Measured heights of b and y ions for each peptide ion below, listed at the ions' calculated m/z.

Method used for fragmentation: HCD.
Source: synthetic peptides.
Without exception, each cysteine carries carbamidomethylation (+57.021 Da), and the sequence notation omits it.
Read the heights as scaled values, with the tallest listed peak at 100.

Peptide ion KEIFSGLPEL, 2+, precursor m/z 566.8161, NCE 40
132.102, 37 y(1)
258.145, 25 b(2)
261.145, 12 y(2)
358.197, 100 y(3)
371.229, 31 b(3)
471.281, 1 y(4)
501.269, 2 b(9) 2+
518.297, 16 b(4)
605.329, 5 b(5)
662.351, 45 b(6)
775.435, 61 b(7)
872.488, 1 b(8)
1001.530, 4 b(9)

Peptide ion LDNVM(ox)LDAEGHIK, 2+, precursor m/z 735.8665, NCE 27
147.113, 10 y(1)
229.118, 17 b(2)
260.197, 13 y(2)
343.161, 59 b(3)
397.256, 4 y(3)
442.230, 24 b(4)
454.277, 24 y(4)
515.255, 12 y(9) 2+
564.790, 14 y(10) 2+
583.320, 13 y(5)
589.265, 18 b(5)
606.272, 13 b(11) 2+
621.811, 56 y(11) 2+
654.357, 31 y(6)
679.324, 21 y(12) 2+
702.349, 5 b(6)
769.384, 60 y(7)
817.376, 6 b(7)
882.468, 73 y(8)
1017.456, 3 b(9)
1029.503, 100 y(9)
1128.572, 24 y(10)
1211.536, 7 b(11)
1242.615, 8 y(11)
1324.620, 6 b(12)
1357.642, 4 y(12)

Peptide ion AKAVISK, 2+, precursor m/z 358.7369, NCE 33
147.113, 36 y(1)
200.139, 19 b(2)
234.145, 100 y(2)
271.176, 7 b(3)
323.218, 12 y(6) 2+
347.229, 49 y(3)
370.245, 6 b(4)
446.297, 17 y(4)
483.329, 1 b(5)
517.334, 77 y(5)
645.429, 8 y(6)